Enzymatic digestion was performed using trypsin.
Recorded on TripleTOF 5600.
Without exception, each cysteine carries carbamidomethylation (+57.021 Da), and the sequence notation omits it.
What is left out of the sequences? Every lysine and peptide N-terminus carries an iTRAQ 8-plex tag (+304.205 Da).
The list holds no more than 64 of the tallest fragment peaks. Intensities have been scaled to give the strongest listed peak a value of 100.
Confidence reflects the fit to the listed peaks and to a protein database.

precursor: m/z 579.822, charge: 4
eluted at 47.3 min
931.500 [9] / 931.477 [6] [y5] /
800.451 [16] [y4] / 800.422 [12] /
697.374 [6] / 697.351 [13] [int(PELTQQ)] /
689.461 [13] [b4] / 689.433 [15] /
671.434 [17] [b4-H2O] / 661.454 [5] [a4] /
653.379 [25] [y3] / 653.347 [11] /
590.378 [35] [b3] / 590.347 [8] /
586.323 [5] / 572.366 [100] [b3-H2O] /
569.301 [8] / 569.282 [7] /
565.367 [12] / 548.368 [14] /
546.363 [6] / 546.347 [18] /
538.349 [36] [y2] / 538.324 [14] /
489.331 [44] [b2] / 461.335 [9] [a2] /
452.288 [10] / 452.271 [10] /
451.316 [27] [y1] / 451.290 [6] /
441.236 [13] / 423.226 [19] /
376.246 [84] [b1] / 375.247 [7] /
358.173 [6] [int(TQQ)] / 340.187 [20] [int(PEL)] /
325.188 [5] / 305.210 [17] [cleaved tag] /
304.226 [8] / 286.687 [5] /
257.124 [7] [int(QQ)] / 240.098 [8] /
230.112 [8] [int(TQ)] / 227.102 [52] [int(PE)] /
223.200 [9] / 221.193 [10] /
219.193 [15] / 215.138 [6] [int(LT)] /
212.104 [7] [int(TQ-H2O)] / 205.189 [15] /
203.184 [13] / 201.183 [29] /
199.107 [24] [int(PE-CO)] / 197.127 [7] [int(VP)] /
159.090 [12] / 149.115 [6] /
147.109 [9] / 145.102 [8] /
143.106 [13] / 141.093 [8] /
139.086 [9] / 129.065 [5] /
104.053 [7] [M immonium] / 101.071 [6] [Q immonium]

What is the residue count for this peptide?
15 residues.

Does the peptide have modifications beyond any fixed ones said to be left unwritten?
Modifications to report: none.

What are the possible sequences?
{"ALTVPELTQQMFDSK": "99%"}

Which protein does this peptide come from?
Tubulin beta chain (TUBB2B, A0ABI7ZNS7), residues 350 to 364.

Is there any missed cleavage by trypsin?
Count: 0.

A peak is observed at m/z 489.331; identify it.
Assignment for m/z 489.331: b2, i.e. the first 2 residues (AL), charge 1+.

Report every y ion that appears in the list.
y1, y2, y3, y4 and y5.